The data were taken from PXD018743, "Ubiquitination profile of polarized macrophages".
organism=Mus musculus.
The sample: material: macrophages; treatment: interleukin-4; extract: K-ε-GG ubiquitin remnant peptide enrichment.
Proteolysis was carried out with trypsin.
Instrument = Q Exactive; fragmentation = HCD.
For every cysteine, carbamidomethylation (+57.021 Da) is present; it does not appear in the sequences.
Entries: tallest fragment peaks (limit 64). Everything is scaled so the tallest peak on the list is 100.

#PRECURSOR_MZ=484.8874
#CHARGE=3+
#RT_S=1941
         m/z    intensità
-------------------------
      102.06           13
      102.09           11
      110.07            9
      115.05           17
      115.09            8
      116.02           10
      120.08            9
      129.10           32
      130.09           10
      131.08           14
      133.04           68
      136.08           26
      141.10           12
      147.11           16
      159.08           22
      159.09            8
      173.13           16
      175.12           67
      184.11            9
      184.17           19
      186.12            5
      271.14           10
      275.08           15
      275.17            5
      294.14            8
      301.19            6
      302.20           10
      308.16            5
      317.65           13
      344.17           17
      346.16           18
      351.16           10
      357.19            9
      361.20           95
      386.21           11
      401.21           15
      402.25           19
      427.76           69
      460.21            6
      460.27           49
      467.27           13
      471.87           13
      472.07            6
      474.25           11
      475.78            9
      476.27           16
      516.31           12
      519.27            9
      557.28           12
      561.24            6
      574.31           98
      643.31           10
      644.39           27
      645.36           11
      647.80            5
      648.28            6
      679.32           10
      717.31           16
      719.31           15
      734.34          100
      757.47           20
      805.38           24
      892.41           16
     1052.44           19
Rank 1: TGK(gg)CSACNVWR
Assignment confidence: 0.99
Mods: a diglycine remnant of ubiquitin on K3; Bond coverage: 9 of 10; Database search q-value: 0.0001; Protein: Cold shock domain-containing protein E1 (Csde1, Q91W50); Protein positions: 727-737; Taxon: Mus musculus; Measured neutral mass: 1451.640 Da
Peaks accounted for: y(1) 175.12 | y(2) 361.20 | y(3) 460.27 | y(4) 574.31 | y(5) 734.34 | y(6) 805.38 | y(7) 892.41 | y(8) 1052.44 | b(2) 159.08 | b(3) 401.21 | b(4) 561.24 | b(5) 648.28 | b(6) 719.31 | y(2)-NH3 344.17 | y(4)-NH3 557.28 | y(5)-NH3 717.31 | b(6)-H2O 2+ 351.16 | a(2) 131.08 | CN internal 275.08 | immonium C(cam) 133.04 | immonium W 159.09